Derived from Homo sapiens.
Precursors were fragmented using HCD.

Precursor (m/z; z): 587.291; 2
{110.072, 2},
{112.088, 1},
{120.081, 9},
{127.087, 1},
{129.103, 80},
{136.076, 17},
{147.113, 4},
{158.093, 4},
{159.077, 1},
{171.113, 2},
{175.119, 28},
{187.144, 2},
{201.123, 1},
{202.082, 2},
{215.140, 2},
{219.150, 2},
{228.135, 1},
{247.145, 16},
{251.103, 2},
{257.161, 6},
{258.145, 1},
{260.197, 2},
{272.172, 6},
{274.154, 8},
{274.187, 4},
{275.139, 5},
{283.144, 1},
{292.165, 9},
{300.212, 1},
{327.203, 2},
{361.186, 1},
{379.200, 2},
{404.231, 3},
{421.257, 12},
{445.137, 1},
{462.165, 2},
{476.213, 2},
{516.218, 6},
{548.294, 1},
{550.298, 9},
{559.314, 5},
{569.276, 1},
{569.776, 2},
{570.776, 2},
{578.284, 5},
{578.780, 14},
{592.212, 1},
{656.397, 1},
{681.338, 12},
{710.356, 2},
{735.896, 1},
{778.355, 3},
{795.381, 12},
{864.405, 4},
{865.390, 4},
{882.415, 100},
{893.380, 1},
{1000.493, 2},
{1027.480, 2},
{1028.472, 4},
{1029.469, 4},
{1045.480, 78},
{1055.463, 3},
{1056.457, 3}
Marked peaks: 175.119 [y1] | 274.187 [y2] | 421.257 [y3] | 550.298 [y4] | 681.338 [y5] | 795.381 [y6] | 882.415 [y7] | 1045.480 [y8] | 292.165 [b2] | 379.200 [b3] | 158.093 [y1-NH3] | 257.161 [y2-NH3] | 404.231 [y3-NH3] | 778.355 [y6-NH3] | 864.405 [y7-H2O] | 865.390 [y7-NH3] | 274.154 [b2-H2O] | 275.139 [b2-NH3] | 361.186 [b3-H2O] | 476.213 [b4-NH3] | 578.284 [parent-H2O^2+] | 578.780 [parent-NH3^2+] | 202.082 [int(SN)] | 219.150 [int(FV-CO)] | 247.145 [int(FV)] | 251.103 [int(YS)] | 462.165 [int(SNME)] | 112.088 [imm R-NH3] | 120.081 [imm F] | 136.076 [imm Y]
Likeliest peptide: KYSNMEFVR [99%]
Molecular formula: C52H80N14O15S | Monoisotopic mass: 1172.5648 Da | Explained intensity: 71% | Bond coverage: 8 of 8 | Protein: Uncharacterized protein KIAA0930 (KIAA0930, Q6ICG6) | Location: 236-244 | Measured neutral mass: 1172.567 Da | Order not fixed by the main ion series: none